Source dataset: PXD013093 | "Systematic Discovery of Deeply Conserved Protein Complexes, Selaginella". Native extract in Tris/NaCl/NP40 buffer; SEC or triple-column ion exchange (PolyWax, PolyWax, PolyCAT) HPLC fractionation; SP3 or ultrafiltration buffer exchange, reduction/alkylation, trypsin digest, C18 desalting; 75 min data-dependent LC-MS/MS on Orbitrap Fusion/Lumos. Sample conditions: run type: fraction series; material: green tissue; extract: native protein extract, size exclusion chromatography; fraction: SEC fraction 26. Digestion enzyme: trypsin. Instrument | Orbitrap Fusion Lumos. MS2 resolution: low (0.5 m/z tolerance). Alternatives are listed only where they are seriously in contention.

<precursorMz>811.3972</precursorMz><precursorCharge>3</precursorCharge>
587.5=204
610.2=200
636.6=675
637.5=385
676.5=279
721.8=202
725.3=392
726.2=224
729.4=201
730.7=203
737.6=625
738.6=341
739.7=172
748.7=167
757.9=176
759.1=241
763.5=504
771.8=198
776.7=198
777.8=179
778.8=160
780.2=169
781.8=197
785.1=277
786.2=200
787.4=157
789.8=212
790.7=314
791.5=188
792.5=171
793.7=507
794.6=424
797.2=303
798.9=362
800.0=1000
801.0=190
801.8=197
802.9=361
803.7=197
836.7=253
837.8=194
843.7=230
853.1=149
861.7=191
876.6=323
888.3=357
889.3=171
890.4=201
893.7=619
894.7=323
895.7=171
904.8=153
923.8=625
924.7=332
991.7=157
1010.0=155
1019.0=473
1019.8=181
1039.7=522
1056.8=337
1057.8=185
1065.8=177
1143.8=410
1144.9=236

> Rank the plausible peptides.
1) GTTHW(+3.99)AAFDNLASYGVTPVHQR (85%)

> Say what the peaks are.
636.6	y(5)
737.6	y(6) +T
836.7	y(7) +V
893.7	y(8) +G
1056.8	y(9) +Y
1143.8	y(10) +S
721.8	y(13)++ +NLA
888.3	y(16)++ +AFD
923.8	y(17)++ +A
1019.0	y(18)++ +W(+3.99)
725.3	y(19)+++ +H
587.5	b(5)
729.4	b(7) +AA
876.6	b(8) +F
991.7	b(9) +D
610.2	b(11)++ +NL
798.9	b(15)++
1065.8	b(20)++
738.6	y(6) 13C
894.7	y(8) 13C
1057.8	y(9) 13C
1144.9	y(10) 13C

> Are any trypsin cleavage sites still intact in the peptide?
Missed sites: 0.

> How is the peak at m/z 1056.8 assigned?
The signal at m/z 1056.8 is annotated y(9): the last 9 residues (YGVTPVHQR), charge 1+.